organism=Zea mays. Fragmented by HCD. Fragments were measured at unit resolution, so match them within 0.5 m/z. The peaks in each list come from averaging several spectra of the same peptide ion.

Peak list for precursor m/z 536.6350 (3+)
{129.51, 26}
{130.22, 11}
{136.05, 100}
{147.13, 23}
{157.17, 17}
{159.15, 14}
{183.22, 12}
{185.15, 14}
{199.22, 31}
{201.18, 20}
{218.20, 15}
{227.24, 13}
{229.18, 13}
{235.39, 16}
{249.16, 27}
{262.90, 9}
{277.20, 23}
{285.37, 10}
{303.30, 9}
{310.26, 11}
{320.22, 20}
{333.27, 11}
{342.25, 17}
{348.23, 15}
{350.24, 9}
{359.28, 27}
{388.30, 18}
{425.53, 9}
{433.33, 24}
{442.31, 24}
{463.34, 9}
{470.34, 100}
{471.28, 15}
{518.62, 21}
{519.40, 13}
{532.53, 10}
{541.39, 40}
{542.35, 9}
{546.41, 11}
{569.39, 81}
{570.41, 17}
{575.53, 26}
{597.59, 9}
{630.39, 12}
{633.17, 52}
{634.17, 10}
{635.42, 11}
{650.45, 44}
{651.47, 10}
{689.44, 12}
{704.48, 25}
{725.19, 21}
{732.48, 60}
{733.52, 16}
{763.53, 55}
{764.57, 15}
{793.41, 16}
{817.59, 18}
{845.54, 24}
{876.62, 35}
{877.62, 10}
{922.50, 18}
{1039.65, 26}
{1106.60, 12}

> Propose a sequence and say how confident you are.
RANQVYIIDFGLAK
How sure: very high, 99%
Next best: none close

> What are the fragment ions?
{"147.13": "y1", "218.20": "y2", "388.30": "y4", "650.45": "y6", "763.53": "y7", "876.62": "y8", "1039.65": "y9", "342.25": "b3", "470.34": "b4", "569.39": "b5", "285.37": "b5++", "732.48": "b6", "845.54": "b7", "130.22": "y1-NH3", "201.18": "y2-NH3", "630.39": "b11-H2O++", "442.31": "a4", "541.39": "a5", "704.48": "a6", "136.05": "immonium Y", "471.28": "b4 13C", "570.41": "b5 13C", "651.47": "y6 13C", "733.52": "b6 13C", "764.57": "y7 13C", "877.62": "y8 13C"}

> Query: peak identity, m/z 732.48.
m/z 732.48: b6, the first 6 residues (RANQVY), charge 1+.

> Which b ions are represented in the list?
b3, b4, b5, b6 and b7.

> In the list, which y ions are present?
y1, y2, y4, y6, y7, y8 and y9.

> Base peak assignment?
m/z 470.34 is due to b4, that is, the first 4 residues (RANQ), charge 1+.